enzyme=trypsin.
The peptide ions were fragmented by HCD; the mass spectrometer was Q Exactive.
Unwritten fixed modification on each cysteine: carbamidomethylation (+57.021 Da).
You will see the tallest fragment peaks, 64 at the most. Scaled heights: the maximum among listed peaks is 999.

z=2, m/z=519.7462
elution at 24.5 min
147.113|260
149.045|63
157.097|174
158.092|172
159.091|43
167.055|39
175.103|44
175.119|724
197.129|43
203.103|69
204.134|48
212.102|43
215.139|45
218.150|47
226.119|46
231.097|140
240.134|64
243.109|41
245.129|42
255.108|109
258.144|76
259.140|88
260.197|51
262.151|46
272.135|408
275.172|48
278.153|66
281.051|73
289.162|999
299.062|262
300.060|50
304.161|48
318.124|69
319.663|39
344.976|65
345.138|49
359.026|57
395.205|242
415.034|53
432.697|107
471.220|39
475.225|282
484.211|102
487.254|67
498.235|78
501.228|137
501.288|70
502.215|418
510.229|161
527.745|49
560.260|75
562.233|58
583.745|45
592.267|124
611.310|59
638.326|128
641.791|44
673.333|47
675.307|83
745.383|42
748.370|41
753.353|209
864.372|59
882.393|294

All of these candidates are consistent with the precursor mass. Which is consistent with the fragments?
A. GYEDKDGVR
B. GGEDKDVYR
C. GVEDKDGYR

GVEDKDGYR, choice C. In terms of matched b and y ions, the counts are 3 for A, 3 for B and 9 for C.

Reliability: confident
Marked peaks: 157.10 (b2+), 158.09 (y1-NH3+), 175.12 (y1+), 258.14 (a3+), 319.66 (y5++), 395.21 (y3+), 510.23 (y4+), 638.33 (y5+), 753.35 (y6+), 864.37 (b8+), 882.39 (y7+)